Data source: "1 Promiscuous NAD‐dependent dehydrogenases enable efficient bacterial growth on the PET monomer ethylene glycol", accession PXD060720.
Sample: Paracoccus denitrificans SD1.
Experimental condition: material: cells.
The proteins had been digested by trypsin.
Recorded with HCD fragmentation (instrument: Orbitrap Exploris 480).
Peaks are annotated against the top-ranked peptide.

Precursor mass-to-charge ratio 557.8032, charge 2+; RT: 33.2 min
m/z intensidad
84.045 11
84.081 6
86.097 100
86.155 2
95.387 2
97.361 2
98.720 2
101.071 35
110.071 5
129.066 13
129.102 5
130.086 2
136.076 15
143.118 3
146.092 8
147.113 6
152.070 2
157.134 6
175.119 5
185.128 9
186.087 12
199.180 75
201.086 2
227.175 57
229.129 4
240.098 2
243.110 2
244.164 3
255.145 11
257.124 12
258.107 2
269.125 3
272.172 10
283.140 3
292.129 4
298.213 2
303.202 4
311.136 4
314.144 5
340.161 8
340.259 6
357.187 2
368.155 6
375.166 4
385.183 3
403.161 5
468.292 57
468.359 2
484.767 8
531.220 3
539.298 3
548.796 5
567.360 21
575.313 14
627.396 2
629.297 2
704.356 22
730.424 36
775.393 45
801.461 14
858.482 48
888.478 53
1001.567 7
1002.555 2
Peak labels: y(4)+ 468.29, y(8)+ 858.48, y(6)+ 730.42, a(2)+ 101.07, y(5)+ 567.36, imm. Y 136.08, y(7)+ 801.46, b(2)+ 129.07, b(3)+ 257.12, imm. Q-NH3 84.05, y(2)-NH3+ 255.15, y(2)+ 272.17, b(5)-NH3+ 368.16, precursor-H2O++ 548.80, b(4)+ 314.14, y(1)+ 175.12, a(3)+ 229.13, internal GAY 292.13, b(5)+ 385.18, b(6)-NH3+ 531.22, internal GQG 243.11, b(3)-NH3+ 240.10, a(5)+ 357.19, b(7)-H2O+ 629.30
Interpretation: AGQGAYVPVPR
Confidence: confident, 99%
Modifications: none
Order not fixed by the main ion series: A1-G2, P8-V9
Apparently also in the isolation window: ILIAEGSQGVK, 2+, precursor 557.83. Ions: y(1)+ 147.11, b(2)+ 227.18, y(3)+ 303.20, b(3)+ 340.26, y(6)+ 575.31, y(7)+ 704.36, y(8)+ 775.39, y(9)+ 888.48, y(10)+ 1001.57